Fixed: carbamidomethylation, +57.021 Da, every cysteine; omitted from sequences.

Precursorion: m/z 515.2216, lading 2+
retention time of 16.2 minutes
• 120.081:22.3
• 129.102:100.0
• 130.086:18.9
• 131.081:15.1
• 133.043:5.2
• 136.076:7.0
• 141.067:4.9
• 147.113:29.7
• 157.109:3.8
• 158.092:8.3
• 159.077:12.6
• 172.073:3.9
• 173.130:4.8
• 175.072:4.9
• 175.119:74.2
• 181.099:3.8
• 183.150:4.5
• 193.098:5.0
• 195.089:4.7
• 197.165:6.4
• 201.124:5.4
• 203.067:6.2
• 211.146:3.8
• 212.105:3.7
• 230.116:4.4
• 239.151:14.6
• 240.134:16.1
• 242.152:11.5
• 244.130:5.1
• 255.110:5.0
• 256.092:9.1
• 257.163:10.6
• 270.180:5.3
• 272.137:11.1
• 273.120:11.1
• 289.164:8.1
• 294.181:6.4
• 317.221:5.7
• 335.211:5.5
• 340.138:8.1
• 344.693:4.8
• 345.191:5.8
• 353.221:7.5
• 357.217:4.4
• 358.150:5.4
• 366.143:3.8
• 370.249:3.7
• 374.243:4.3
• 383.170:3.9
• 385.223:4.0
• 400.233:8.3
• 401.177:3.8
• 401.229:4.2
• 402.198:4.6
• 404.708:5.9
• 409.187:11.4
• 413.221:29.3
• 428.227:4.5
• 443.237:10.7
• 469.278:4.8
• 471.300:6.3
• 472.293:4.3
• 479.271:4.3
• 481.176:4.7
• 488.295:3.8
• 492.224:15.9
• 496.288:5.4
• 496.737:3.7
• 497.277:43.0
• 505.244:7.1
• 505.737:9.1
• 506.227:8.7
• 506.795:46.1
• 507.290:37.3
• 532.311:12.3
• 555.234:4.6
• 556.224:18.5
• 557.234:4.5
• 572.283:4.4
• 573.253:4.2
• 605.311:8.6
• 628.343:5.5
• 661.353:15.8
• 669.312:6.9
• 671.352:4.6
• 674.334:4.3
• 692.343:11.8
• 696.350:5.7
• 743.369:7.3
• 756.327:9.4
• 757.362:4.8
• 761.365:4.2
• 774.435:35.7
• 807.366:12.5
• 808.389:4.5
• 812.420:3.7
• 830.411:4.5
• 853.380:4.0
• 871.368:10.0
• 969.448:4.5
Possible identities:
1. ASDSLM(ox)SM(ox)R, almost certain, 99%
Modifications: oxidation on M6 and oxidation on M8
Molecular formula: C38H68N12O17S2
Monoisotopic mass: 1028.4267 Da
Precursor mass error: +1.9 ppm
Share of listed intensity explained: 22%
Taxon: Dicentrarchus labrax
Measured neutral mass: 1028.429 Da
Order taken from the database: A1-S2, D3-S4, S7-M8
Fragment annotation: 175.119 [y(1)], 556.224 [y(4)], 492.224 [y(4)-CH4SO], 131.081 [a(2)], 159.077 [b(2)], 807.366 [y(7)-CH4SO], 692.343 [y(6)-CH4SO], 409.187 [y(3)], 871.368 [y(7)], 256.092 [b(3)-H2O], 605.311 [y(5)-CH4SO], 158.092 [y(1)-NH3], 669.312 [y(5)], 345.191 [y(3)-CH4SO], 141.067 [b(2)-H2O], 157.109 [y(1)-H2O]

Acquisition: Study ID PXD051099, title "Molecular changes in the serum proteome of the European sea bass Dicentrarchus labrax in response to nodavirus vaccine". This sample is of Dicentrarchus labrax origin. Sample details: material: blood serum. The enzyme used for digestion was trypsin. Analysis was carried out on Orbitrap Exploris 480.